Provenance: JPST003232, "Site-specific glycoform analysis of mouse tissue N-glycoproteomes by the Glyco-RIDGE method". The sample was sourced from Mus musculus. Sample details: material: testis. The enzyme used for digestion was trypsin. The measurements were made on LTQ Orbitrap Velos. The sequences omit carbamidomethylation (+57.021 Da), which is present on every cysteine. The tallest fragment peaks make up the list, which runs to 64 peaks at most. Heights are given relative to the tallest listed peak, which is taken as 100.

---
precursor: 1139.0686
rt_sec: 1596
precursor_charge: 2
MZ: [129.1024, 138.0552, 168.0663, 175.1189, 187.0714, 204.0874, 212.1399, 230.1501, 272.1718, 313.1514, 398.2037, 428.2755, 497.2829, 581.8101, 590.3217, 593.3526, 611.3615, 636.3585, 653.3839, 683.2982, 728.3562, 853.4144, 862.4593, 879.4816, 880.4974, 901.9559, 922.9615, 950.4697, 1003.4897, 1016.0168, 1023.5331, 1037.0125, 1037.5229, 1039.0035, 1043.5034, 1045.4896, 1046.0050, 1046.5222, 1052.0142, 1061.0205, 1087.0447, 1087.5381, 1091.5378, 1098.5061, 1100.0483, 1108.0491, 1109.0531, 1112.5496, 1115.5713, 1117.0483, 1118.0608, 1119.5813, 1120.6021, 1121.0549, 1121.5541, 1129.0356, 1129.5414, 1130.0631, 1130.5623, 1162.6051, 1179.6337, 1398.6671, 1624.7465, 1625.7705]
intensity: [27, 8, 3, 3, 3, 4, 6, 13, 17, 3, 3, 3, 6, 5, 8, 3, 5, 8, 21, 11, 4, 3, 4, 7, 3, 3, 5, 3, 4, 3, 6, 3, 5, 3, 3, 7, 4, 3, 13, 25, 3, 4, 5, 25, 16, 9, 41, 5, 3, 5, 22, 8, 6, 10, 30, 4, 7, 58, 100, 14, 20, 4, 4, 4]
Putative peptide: GETKPSQGPTDGSRPEPQRPR [0.90]
Modifications: none | Precursor error: -1.4 ppm | Explained intensity: 54% | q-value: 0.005 | Source protein: Y-box-binding protein 2 (Ybx2, Q9Z2C8) | Residues: 302-322 | Species: Mus musculus | Observed mass: 2276.123 Da | Order not fixed by the main ion series: G1-E2, T3-Q7, G8-D11, G12-R14, P15-E16, P17-Q18
Fragment matches: 175.1189: y1; 187.0714: b2; 212.1399: internal-TK-H2O; 230.1501: internal-TK; 272.1718: y2; 313.1514: internal-PSQ; 398.2037: b4-H2O; 428.2755: y3; 581.8101: y10-NH3 2+; 590.3217: y10 2+; 636.3585: y5-NH3; 653.3839: y5; 728.3562: b7; 862.4593: y7-NH3; 879.4816: y7; 922.9615: y17-NH3 2+; 1003.4897: b19 2+; 1037.5229: y19-NH3 2+; 1043.5034: b20-NH3 2+; 1052.0142: b20 2+; 1098.5061: b11; 1130.0631: prec-H2O 2+; 1130.5623: prec-NH3 2+; 1162.6051: y10-NH3; 1179.6337: y10; 1398.6671: b14; 1624.7465: b16